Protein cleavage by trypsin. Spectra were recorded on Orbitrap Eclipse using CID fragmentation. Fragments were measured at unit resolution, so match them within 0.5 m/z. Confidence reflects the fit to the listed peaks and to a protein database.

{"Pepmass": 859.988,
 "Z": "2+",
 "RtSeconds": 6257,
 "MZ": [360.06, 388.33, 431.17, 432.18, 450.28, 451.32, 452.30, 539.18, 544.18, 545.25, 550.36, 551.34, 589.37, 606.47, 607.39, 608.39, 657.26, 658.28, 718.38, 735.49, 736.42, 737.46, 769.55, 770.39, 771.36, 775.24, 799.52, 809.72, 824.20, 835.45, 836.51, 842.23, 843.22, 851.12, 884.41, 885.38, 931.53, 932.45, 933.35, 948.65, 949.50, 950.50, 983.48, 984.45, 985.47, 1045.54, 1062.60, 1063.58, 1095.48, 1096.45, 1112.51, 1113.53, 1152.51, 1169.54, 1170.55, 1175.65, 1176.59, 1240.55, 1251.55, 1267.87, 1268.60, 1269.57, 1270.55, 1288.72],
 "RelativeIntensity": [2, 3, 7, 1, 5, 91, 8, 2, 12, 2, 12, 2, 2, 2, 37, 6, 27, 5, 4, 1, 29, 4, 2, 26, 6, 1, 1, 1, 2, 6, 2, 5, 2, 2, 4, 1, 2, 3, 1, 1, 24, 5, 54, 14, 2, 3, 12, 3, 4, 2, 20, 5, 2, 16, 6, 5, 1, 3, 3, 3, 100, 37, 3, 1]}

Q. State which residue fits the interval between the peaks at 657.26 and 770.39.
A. The separation is 113.13, consistent with leucine or isoleucine (L/I) at residue mass 113.08.

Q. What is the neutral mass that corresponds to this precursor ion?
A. Computed: 1717.961 Da. Method: (m/z − 1.00728) × 2.

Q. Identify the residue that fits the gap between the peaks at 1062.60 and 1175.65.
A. With a residue mass of 113.08, leucine or isoleucine (L/I) matches the gap of 113.05.

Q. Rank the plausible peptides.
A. (ac)-MDAALLLNVEGVK(tmtpro), 99%

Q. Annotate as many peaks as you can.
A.
451.32 → y1 +K(tmtpro)
550.36 → y2 +V
607.39 → y3 +G
736.42 → y4 +E
835.45 → y5 +V
949.50 → y6 +N
1062.60 → y7 +L
1175.65 → y8 +L
431.17 → b4
544.18 → b5 +L
657.26 → b6 +L
770.39 → b7 +L
884.41 → b8 +N
983.48 → b9 +V
1112.51 → b10 +E
1169.54 → b11 +G
1268.60 → b12 +V
589.37 → y3-H2O
718.38 → y4-H2O
932.45 → y6-NH3
1045.54 → y7-NH3
1095.48 → b10-NH3
1251.55 → b12-NH3
1240.55 → a12
432.18 → b4 iso1
452.30 → y1 iso1
545.25 → b5 iso1
551.34 → y2 iso1
608.39 → y3 iso1
658.28 → b6 iso1
737.46 → y4 iso1
771.36 → b7 iso1
836.51 → y5 iso1
885.38 → b8 iso1
933.35 → y6-NH3 iso1
950.50 → y6 iso1
984.45 → b9 iso1
1063.58 → y7 iso1
1096.45 → b10-NH3 iso1
1113.53 → b10 iso1
1170.55 → b11 iso1
1176.59 → y8 iso1
1269.57 → b12 iso1